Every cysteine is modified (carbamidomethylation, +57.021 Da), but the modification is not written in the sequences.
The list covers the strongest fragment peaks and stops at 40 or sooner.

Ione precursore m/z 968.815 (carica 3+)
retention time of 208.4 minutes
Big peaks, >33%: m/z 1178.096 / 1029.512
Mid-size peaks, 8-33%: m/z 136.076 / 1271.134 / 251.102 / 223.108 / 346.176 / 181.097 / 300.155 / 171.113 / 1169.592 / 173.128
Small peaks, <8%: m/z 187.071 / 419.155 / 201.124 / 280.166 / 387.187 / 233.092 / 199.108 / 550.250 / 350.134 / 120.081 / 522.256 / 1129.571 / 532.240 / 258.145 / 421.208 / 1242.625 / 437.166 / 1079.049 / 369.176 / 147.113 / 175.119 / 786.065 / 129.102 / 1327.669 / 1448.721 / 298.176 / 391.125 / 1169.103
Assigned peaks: immonium F = 120.081, immonium Y = 136.076, IG internal = 171.113, SI-CO internal = 173.128, y1 = 175.119, PT-H2O internal = 181.097, GE internal = 187.071, PT internal = 199.108, SI internal = 201.124, a2 = 223.108, b2-H2O = 233.092, b2 = 251.102, SIG internal = 258.145, PTV-H2O internal = 280.166, PTV internal = 298.176, IGE internal = 300.155, b3-H2O = 346.176, SIGE internal = 387.187, b4 = 421.208, a5 = 522.256, b5-H2O = 532.240, b5 = 550.250, y17^2+ = 1029.512, y18^2+ = 1079.049, y19^2+ = 1129.571, y20-H2O^2+ = 1169.103, y20-NH3^2+ = 1169.592, y20^2+ = 1178.096, y21^2+ = 1242.625, y22^2+ = 1271.134, y23^2+ = 1327.669
Top hit: YSIGEPTVPSTLAEEFTYNPFMRVR
P(correct): 90%
Modifications: none; Calculated mass: 2903.4164 Da; Explained intensity: 90%; Species: Homo sapiens; Neutral mass: 2903.423 Da

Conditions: The sample was prepared from Homo sapiens. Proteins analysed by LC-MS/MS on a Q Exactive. The sample: method: Q Exactive, LC-MS/MS. Enzyme used for proteolysis: trypsin. For these spectra the fragmentation method was HCD.